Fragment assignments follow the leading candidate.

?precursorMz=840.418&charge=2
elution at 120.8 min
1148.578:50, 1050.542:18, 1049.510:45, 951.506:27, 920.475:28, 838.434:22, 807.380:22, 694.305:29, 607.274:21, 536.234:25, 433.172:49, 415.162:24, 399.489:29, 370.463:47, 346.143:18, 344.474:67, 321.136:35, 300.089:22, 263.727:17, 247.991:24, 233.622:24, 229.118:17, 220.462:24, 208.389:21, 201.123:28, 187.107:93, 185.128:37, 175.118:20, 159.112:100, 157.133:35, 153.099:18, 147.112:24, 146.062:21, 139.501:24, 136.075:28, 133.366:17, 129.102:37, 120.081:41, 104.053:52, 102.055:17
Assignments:
immonium E 102.06
immonium M 104.05
y1-H2O 129.10
y1 147.11
a2 159.11
b2 187.11
internal IS 201.12
internal VE 229.12
internal VMD 346.14
b4-H2O 415.16
b4 433.17
y4 536.23
y5 607.27
y6 694.31
y7 807.38
y8 920.48
y9 1049.51
y10 1148.58
Peptide call: SVMDVVELISAMEEK
Match confidence: 99%
Other possibilities: none
Modifications: none | Elemental formula: C71H122N16O26S2 | Share of listed intensity explained: 52% | Backbone bonds with an ion: 10 of 14 | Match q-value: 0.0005 | Protein: Large ribosomal subunit protein bL12 (rplL, P0A7K4) | Location: 16-30 | Residues whose order the peaks leave open: S1-V2, M3-D4, M12-E14

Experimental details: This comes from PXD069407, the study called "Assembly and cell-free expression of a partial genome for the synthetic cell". Experimental condition: material: cell-free expression reaction (PURE system); time: 16 h at 37 °C; extract: tryptic digest. The digesting enzyme was trypsin. The instrument in this experiment was Q Exactive.